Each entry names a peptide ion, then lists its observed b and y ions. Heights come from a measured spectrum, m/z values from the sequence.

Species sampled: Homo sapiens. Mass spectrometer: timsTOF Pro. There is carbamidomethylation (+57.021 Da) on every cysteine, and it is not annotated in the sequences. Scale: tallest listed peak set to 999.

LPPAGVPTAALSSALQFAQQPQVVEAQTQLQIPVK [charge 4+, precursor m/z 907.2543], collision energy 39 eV
343.234 522 y3
456.318 385 y4
527.816 999 y9++
535.324 542 b6
584.377 777 y5
697.461 229 y6
733.424 72 b8
825.519 431 y7
839.480 797 y15++
903.510 229 y16++
926.567 261 y8
967.539 522 y17++
988.583 379 b11
1003.057 588 y18++
1054.625 255 y9
1076.592 294 y19++
1125.663 144 y10
1140.621 764 y20++
1162.647 359 b13
1233.684 372 b14
1254.705 424 y11
1319.714 346 y24++
1346.768 438 b15
1677.953 163 y15

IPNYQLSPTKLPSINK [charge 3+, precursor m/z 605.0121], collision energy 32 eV
374.240 65 y3
461.272 854 y4
488.250 818 b4
499.306 680 y9++
542.822 956 y10++
558.325 999 y5
616.309 138 b5
663.393 709 y12++
671.409 558 y6
729.393 427 b6
799.504 652 y7
801.946 854 y14++
816.425 326 b7
833.962 608 b15++
850.473 666 y15++
997.604 159 y9
1197.720 384 y11

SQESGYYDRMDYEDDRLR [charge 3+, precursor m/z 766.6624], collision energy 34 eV
288.203 999 y2
345.140 705 b3
432.173 588 b4
444.304 547 y3
483.736 622 y7++
606.769 472 y9++
674.358 342 y5
803.401 493 y6
905.397 472 y13++
966.464 534 y7
1041.945 972 y16++
1332.516 62 b11

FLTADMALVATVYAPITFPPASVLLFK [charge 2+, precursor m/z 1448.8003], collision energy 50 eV
520.349 999 y4
548.271 580 b5
679.312 913 b6
706.450 719 y6
750.349 634 b7
863.433 269 b8
962.502 473 b9
971.592 279 y9
1033.539 719 b10
1118.661 440 y10
1134.586 365 b11
1233.655 999 b12
1396.718 967 b13
1429.845 473 y13
1467.755 687 b14
1663.946 322 y15

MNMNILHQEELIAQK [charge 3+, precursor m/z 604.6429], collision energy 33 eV
246.091 385 b2
459.293 377 y4
548.293 991 y9++
604.835 999 y10++
661.377 696 y11++
783.919 598 y13++
833.408 696 b14++
840.941 966 y14++
958.520 450 y8
1095.579 565 y9

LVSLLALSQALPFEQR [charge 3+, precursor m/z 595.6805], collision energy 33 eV
213.160 373 b2
432.220 999 y3
630.341 904 y11++
686.883 611 y12++
786.941 801 y14++
1259.674 523 y11
1372.758 373 y12

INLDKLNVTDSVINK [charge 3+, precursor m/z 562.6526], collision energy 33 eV
261.156 599 y2
374.240 999 y3
473.308 291 y4
560.340 206 y5
584.340 672 b5
673.370 509 y12++
675.367 539 y6
776.415 321 y7
786.933 448 y14++
811.467 339 b7
875.483 515 y8
910.536 412 b8
989.526 472 y9
1102.610 236 y10
1230.705 412 y11

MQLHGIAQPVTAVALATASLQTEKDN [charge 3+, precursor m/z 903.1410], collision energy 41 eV
376.183 646 y3
440.229 656 b8++
488.755 493 b9++
505.225 95 y4
538.289 276 b10++
553.770 316 y10++
588.813 235 b11++
589.288 407 y11++
606.273 488 y5
624.332 999 b12++
673.866 574 b13++
680.355 339 b6
681.349 416 y13++
709.385 461 b14++
734.332 303 y6
751.392 353 b7
766.402 434 y15++
801.445 615 b16++
847.416 226 y7
879.451 759 b8
887.488 389 b18++
934.448 389 y8
1005.485 167 y9
1075.572 330 b10
1106.532 303 y10
1176.619 45 b11
1177.570 185 y11
1290.654 127 y12
1361.691 235 y13

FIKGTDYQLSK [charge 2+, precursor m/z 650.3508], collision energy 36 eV
234.145 999 y2
389.255 655 b3
475.287 244 y4
638.351 621 y5
753.378 433 y6
825.414 599 b7
911.447 955 y8
1039.542 400 y9

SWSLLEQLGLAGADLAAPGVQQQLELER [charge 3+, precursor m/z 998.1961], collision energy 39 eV
361.151 557 b3
546.288 221 y4
648.849 658 y11++
684.367 999 y12++
716.361 221 b6
844.420 379 b7
915.489 367 y7
957.504 455 b8
1043.548 531 y8
1127.609 322 b10
1198.647 259 b11
1199.638 322 y10
1260.177 512 y24++
1296.691 335 y11
1367.728 133 y12

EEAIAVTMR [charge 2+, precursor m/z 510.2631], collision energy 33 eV
259.092 400 b2
407.207 290 y3
506.276 656 y4
577.313 999 y5
690.397 226 y6
761.434 343 y7
890.476 238 y8

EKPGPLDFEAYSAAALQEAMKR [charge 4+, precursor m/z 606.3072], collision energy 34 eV
369.195 637 b7++
473.761 999 y8++
505.292 215 y4
509.279 509 y9++
634.334 392 y5
705.364 960 y13++
737.383 323 b7
762.393 450 y6
875.477 588 y7
946.514 509 y8
1017.551 215 y9
1084.531 333 b10
1088.588 108 y10
1175.620 519 y11